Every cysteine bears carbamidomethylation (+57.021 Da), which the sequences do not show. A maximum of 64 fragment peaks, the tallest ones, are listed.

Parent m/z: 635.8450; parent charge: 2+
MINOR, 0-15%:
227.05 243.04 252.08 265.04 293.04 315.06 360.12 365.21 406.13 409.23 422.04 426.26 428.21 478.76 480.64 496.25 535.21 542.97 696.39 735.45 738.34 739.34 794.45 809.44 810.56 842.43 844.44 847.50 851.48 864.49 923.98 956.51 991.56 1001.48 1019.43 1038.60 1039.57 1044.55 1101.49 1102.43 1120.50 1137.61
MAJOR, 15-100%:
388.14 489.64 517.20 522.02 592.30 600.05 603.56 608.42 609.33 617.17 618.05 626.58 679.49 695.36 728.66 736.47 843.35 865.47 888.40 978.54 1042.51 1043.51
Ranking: {"EYLEGSNLITK(+4.03)": "99%"}
Modified residues: a SILAC label on K11; Molecular formula: C56H87[2H]4N13O20; Monoisotopic mass: 1269.6754 Da; Precursor mass error: +0.0 ppm; Share of listed intensity explained: 46%; Protein match: SLIT-ROBO Rho GTPase-activating protein 1 (SRGAP1, Q7Z6B7); Residues: 445-455; Measured neutral mass: 1269.675 Da; Residues the ladder does not order: E1-Y2, S6-L8
Annotated peaks: 736.47 y7, 626.58 precursor-H2O(2+), 865.47 y8, 388.14 b3-H2O, 978.54 y9, 679.49 y6, 517.20 b4-H2O, 592.30 b5, 888.40 b8-H2O, 1001.48 b9-H2O, 365.21 y3, 252.08 y2, 535.21 b4, 265.04 a2, 847.50 y8-H2O, 293.04 b2, 1120.50 b10, 1102.43 b10-H2O, 406.13 b3, 1019.43 b9, 991.56 a9

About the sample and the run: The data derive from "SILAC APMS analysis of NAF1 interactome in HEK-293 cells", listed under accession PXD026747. Source species: Homo sapiens. Recorded for this sample: strain: Flp-In T-REx 293; material: cells; time: 3 h induction. Proteins were digested with trypsin. The instrument was LTQ Orbitrap Elite. MS2 resolution: low (0.5 m/z tolerance).